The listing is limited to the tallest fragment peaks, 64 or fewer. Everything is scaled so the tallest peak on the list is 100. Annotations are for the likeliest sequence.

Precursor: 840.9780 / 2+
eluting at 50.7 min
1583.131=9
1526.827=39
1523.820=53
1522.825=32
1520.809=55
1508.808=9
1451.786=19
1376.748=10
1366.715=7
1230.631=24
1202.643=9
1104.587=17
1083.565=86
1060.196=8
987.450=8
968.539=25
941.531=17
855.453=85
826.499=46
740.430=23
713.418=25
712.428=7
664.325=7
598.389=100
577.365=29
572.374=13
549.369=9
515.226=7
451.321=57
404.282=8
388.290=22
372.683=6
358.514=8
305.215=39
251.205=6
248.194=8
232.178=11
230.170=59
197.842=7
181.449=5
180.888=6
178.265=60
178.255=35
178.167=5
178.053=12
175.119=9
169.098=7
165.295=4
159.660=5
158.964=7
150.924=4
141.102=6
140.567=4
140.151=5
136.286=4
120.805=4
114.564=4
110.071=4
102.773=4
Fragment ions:
m/z 451.321: y1 +K[TMTpro]
m/z 598.389: y2 +F
m/z 713.418: y3 +D
m/z 826.499: y4 +L
m/z 941.531: y5 +D
m/z 1104.587: y6 +Y
m/z 577.365: b3 +SGK[TMTpro]
m/z 740.430: b4 +Y
m/z 855.453: b5 +D
m/z 968.539: b6 +L
m/z 1083.565: b7 +D
m/z 1230.631: b8 +F
m/z 549.369: a3
m/z 712.428: a4
m/z 1202.643: a8
m/z 305.215: tag ion
Peptide matches:
#1 SGK[TMTpro]YDLDFK[TMTpro] [99%]
Formula: C65[13C]14H123N13[15N]4O22 | Precursor error: +2.1 ppm | Matched intensity: 50% | Source protein: Alpha-enolase (Eno1, P17182) | Protein positions: 254-262 | Taxon: Mus musculus | Residues whose order the peaks leave open: S1-K3

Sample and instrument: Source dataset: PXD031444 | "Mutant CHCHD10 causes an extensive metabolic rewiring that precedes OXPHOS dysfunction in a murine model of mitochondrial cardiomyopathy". Biological source: Mus musculus. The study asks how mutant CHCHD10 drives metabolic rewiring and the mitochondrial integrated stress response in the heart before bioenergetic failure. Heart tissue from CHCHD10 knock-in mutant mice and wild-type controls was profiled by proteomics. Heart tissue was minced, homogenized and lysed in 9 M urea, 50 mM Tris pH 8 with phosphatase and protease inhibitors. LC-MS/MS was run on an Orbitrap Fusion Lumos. Recorded for this sample: material: heart. The peptides come from proteins digested with trypsin. The measurements used Orbitrap Fusion Lumos as the mass spectrometer and HCD for fragmentation.